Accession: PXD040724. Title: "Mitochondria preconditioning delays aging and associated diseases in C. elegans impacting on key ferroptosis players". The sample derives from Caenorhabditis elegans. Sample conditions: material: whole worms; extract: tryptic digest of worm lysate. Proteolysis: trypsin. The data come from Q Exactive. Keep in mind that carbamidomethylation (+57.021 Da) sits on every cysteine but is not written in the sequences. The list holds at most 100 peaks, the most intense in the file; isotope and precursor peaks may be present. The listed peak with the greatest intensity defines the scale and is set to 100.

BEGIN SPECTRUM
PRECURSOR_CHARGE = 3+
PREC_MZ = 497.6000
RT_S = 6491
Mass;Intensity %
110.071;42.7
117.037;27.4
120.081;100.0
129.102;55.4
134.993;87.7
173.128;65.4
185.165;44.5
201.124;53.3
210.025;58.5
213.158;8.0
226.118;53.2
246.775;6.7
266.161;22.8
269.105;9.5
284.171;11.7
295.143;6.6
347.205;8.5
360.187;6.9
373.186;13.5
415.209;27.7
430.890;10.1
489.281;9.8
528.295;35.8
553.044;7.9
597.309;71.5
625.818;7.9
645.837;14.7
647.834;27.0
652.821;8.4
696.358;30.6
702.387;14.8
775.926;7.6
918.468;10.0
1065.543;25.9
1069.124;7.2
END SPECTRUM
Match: LSPQFYNILMHK
Match probability: 0.99
Alternative assignments: -
Molecular formula: C70H107N17O17S | Monoisotopic mass: 1489.7752 Da | Error: +2.0 ppm | Intensity explained: 62% | From protein: EF-hand domain-containing protein (CELE_M04F3.4, Q95Y96) | Residues: 106-117 | Organism: Caenorhabditis elegans | Order not shown by the fragments: L1-S2, Y6-I8, H11-K12
Identified fragments: y2 at 284.171, y3 at 415.209, y4 at 528.295, y7 at 918.468, y8 at 1065.543, y9++ at 597.309, y10++ at 645.837, y10+++ at 430.890, b2 at 201.124, y1-H2O at 129.102, y2-H2O at 266.161, a2 at 173.128, int. PQ at 226.118, int. MH at 269.105, int. PQF at 373.186, imm. H at 110.071, imm. F at 120.081